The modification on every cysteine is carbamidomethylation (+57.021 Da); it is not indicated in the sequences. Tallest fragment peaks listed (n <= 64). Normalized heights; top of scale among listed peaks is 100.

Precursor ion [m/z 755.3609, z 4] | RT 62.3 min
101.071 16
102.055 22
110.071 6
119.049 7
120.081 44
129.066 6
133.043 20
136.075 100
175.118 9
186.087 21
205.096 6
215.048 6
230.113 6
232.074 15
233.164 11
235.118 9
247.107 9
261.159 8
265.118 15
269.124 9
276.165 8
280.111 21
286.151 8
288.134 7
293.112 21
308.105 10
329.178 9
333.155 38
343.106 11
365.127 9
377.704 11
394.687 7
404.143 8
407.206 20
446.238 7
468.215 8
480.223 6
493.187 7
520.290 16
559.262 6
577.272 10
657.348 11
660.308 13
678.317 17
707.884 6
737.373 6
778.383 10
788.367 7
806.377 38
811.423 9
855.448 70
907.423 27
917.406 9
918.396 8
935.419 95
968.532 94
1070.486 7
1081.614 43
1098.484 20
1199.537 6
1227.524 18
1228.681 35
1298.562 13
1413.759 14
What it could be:
#1 ERFGSTQEYEACFGQFILTPHIMTR (99%)
Mods: only the fixed ones | Formula: C134H200N36O40S2 | Mass error: -0.6 ppm | Intensity explained: 94% | Bonds covered: 19 of 24 | Source protein: Multifunctional protein CAD (CAD, P27708) | Protein's organism: Homo sapiens | Measured neutral mass: 3017.414 Da | Residues whose order the peaks leave open: E1-R2, F3-S5, C12-F13, G14-Q15
Fragment ions:
Imm-Q 101.071
a1 102.055
Imm-H 110.071
Imm-F 120.081
Imm-C(cam) 133.043
Imm-Y 136.075
y1 175.118
GQ internal 186.087
FG internal 205.096
TQ internal 230.113
AC internal 232.074
FI-CO internal 233.164
PH internal 235.118
FI internal 261.159
EY-CO internal 265.118
b2-NH3 269.124
y2 276.165
CF-CO internal 280.111
b2 286.151
EY internal 293.112
CF internal 308.105
y5^2+ 329.178
FGQ internal 333.155
CFG internal 365.127
y6^2+ 377.704
b7-H2O^2+ 394.687
y3 407.206
GQFI internal 446.238
b8^2+ 468.215
FGQF internal 480.223
CFGQ internal 493.187
y4 520.290
b5-H2O 559.262
b5 577.272
y5 657.348
b6-H2O 660.308
b6 678.317
y6-NH3 737.373
a7 778.383
b7-H2O 788.367
b7 806.377
y7 855.448
a8 907.423
b8-H2O 917.406
b8-NH3 918.396
b8 935.419
y8 968.532
a9 1070.486
y9 1081.614
b9 1098.484
a10 1199.537
b10 1227.524
y10 1228.681
b11 1298.562
y12 1413.759

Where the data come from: The sample originates from Homo sapiens. The sample: strain: HEK293; material: cells; extract: total proteome; method: SILAC labelling; fraction: 01. Enzyme: trypsin. Fragmentation method: HCD.